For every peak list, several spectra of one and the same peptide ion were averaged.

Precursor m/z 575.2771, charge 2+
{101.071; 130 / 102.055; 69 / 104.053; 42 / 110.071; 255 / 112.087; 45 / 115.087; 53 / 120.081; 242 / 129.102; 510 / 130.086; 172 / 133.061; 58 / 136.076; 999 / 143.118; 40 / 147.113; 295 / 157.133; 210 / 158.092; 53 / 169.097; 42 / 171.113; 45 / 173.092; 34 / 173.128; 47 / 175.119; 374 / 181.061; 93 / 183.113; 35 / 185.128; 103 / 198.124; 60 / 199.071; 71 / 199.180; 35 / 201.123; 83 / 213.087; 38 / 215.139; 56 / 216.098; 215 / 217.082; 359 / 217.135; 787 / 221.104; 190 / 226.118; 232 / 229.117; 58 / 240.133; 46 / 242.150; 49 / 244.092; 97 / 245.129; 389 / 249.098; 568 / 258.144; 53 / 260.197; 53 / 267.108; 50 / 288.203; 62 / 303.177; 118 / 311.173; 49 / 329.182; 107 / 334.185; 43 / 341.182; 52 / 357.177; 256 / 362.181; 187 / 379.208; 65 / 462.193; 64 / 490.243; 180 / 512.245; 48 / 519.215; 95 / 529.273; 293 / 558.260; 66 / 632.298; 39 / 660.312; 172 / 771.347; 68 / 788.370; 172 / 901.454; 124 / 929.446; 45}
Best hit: E(-18.01)HLQMPEQR (confident, 99%)
Modified residues: cyclisation to pyroglutamate on E1
Theoretical neutral mass: 1148.5397 Da
Share of listed intensity explained: 33%
Cleavages seen: 6 of 8
Source protein: Succinate dehydrogenase iron-sulfur subunit (sdhB, P07014)
Protein positions: 132-140
Order taken from the database: E1-H2, P6-E7
Peak annotations: 249.098 (b2+), 175.119 (y1+), 529.273 (y4+), 110.071 (Imm-H), 221.104 (a2+), 362.181 (b3+), 490.243 (b4+), 660.312 (y5+), 788.370 (y6+), 101.071 (Imm-Q), 901.454 (y7+), 303.177 (y2+), 102.055 (Imm-E), 771.347 (y6-NH3+), 379.208 (int. HLQ), 158.092 (y1-NH3+), 512.245 (y4-NH3+), 112.087 (Imm-R-NH3), 334.185 (a3+), 104.053 (Imm-M)

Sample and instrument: Sampled organism(s): Escherichia coli. Fragmented using HCD.